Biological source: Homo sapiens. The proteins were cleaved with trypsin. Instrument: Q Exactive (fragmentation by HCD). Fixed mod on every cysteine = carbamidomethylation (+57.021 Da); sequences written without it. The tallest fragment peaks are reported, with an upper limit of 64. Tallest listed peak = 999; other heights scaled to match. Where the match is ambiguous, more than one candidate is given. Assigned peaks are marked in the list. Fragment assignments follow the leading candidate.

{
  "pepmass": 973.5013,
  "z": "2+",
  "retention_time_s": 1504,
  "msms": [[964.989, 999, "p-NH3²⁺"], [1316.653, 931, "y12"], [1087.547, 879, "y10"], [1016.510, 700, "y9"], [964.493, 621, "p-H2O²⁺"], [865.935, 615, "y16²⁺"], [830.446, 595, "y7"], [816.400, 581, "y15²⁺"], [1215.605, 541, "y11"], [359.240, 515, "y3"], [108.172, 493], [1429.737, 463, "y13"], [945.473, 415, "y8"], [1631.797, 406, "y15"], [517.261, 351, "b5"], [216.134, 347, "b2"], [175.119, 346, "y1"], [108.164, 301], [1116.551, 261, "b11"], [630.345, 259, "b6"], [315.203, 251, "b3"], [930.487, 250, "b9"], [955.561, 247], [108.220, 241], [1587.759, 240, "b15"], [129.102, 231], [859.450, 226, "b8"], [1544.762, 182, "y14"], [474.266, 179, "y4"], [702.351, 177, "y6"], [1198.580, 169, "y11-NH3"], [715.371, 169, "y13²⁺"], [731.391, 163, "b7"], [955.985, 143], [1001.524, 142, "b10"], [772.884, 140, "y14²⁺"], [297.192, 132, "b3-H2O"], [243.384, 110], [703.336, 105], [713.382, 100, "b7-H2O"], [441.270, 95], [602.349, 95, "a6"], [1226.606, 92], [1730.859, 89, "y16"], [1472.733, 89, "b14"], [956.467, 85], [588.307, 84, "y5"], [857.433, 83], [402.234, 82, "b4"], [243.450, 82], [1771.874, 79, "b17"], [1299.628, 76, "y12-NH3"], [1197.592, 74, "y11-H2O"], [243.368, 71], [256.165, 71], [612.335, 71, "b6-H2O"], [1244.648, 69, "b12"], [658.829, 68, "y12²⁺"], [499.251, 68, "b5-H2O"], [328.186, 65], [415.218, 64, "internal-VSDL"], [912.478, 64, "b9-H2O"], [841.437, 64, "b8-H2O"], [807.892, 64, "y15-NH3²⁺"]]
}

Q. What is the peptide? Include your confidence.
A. SKVSDLTQAAN[Deamidated]KNNDALR - near certain

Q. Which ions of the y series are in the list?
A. y1, y3, y4, y5, y6, y7, y8, y9, y10, y11, y12, y13, y14, y15 and y16.

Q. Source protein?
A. Desmin (DES, P17661), residues 298 to 315.

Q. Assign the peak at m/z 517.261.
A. The peak at m/z 517.261 is assigned to b5, which represents the first 5 residues (SKVSD), charge 1+.

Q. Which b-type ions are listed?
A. b2, b3, b4, b5, b6, b7, b8, b9, b10, b11, b12, b14, b15 and b17.